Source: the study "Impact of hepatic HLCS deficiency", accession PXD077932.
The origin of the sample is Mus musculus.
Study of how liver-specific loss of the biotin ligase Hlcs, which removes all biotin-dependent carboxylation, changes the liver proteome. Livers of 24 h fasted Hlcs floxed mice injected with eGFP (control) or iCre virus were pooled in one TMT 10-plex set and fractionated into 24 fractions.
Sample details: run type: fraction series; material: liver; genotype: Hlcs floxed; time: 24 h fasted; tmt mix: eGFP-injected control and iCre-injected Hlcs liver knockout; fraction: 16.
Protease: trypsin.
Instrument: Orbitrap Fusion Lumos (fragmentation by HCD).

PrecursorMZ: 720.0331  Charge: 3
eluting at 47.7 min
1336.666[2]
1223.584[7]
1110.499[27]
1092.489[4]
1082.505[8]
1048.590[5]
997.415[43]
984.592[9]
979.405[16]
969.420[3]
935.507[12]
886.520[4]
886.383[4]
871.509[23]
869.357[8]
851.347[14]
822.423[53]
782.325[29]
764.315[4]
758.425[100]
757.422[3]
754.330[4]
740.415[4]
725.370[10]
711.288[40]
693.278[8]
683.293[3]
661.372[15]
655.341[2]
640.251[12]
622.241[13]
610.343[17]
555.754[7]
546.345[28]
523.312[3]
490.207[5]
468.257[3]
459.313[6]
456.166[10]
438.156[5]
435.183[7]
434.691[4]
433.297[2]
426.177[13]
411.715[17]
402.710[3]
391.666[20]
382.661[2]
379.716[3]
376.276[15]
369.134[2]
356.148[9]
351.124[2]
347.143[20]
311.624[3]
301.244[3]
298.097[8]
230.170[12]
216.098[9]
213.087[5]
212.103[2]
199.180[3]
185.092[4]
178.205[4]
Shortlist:
* HC[Carbamidomethyl]ASPSAASQLILPDSM[Oxidation]K[TMT6plex] (very strong, 99%)
Chemical formula: C88[13C]4H153N24[15N]O30S2
Calculated mass: 2157.0761 Da
Precursor error: +0.6 ppm
Share of listed intensity explained: 95%
Bond coverage: 15 of 17
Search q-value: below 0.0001
Source protein: SEC24 homolog D, COPII coat complex component (Sec24d, Q6NXL1)
Organism: Mus musculus
Order taken from the database: H1-C2, P5-S6
Fragment matches:
* 758.43 = y5-64
* 822.42 = y5
* 997.42 = b10
* 711.29 = b7
* 782.33 = b8
* 546.35 = y3-64
* 1110.50 = b11
* 871.51 = y6-64
* 347.14 = b7-18^2+
* 391.67 = b8^2+
* 411.72 = y5^2+
* 610.34 = y3
* 979.41 = b10-18
* 376.28 = y1
* 661.37 = y4-64
* 851.35 = b9-18
* 622.24 = b6-18
* 426.18 = b9-18^2+
* 640.25 = b6
* 935.51 = y6
* 230.17 = tag ion
* 456.17 = b4
* 725.37 = y4
* 216.10 = int(SQ)
* 984.59 = y7-64
* 356.15 = b7^2+
* 869.36 = b9
* 298.10 = b2
* 1082.51 = a11
* 693.28 = b7-18
* 435.18 = b9^2+
* 1223.58 = b12
* 555.75 = b11^2+
* 459.31 = y2-64
* 438.16 = b4-18
* 490.21 = b10-18^2+
* 213.09 = int(PD)
* 1048.59 = y7
* 764.32 = b8-18
* 1092.49 = b11-18
* 185.09 = int(SP)
* 754.33 = a8
* 402.71 = y5-18^2+
* 379.72 = y5-64^2+
* 969.42 = a10
* 523.31 = y2
* 311.62 = b6-18^2+
* 468.26 = y6^2+
* 683.29 = a7
* 369.13 = b3
* 351.12 = b3-18
* 1336.67 = b13
* 382.66 = b8-18^2+